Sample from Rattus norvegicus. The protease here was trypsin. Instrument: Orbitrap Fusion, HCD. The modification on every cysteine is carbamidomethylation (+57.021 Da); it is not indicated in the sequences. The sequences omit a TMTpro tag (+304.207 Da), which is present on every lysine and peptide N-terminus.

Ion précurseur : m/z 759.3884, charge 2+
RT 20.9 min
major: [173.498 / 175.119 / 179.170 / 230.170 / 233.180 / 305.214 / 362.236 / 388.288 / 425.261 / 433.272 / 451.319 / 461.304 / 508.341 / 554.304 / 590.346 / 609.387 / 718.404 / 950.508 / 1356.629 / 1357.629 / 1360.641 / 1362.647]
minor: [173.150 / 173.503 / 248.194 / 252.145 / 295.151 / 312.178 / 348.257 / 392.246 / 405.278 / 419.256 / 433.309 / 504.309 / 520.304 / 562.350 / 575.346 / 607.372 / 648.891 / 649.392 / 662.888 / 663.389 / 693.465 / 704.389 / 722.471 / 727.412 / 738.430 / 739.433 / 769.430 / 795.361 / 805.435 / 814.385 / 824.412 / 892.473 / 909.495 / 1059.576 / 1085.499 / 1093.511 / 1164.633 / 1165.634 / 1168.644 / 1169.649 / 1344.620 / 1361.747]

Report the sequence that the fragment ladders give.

A precursor at m/z 759.3884 with charge 2+ means a neutral mass of 1516.762 Da.

y series, reading in from the C-terminus, initial value water plus a proton (19.018):
y1 175.119: +156.101 = R
y2 312.178: +137.059 = H
y3 425.261: +113.083 = L/I
y4 554.304: +129.043 = E
y6 814.385: +260.081 = a gap that may be E + M (this step gives no order)
y 1085.499: +271.114 = a gap that may be D + R (this step gives no order)
The gap from the last y ion to the whole peptide (MH+) is 432.27, which corresponds to Q with the terminal +304.21

In the b series, reading runs from the N-terminus and begins at a proton (1.007):
b1 433.272: +432.265 = Q with the terminal +304.21
b2 504.309: +71.037 = A
b3 575.346: +71.037 = A
b4 704.389: +129.043 = E
b 1093.511: +389.122 = unidentified residues
Beyond the last b ion, up to the whole peptide (MH+, less water): 406.25 = unidentified residues

So far the sequence reads QAAE[260.081]ELHR, with masses in place of the unread parts. Leu and Ile weigh the same, so both are written L.

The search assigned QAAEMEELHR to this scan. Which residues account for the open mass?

ME weighs 260.083, for the gap of 260.081.
Calculated mass 1516.763 Da; observed 1516.762 Da.

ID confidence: 99%
What each peak is:
  175.119 y1
  295.151 y2-NH3
  305.214 cleaved tag
  312.178 y2
  405.278 a1
  425.261 y3
  433.272 b1
  504.309 b2
  554.304 y4
  575.346 b3
  704.389 b4
  814.385 y6
  1085.499 y9
  1093.511 b7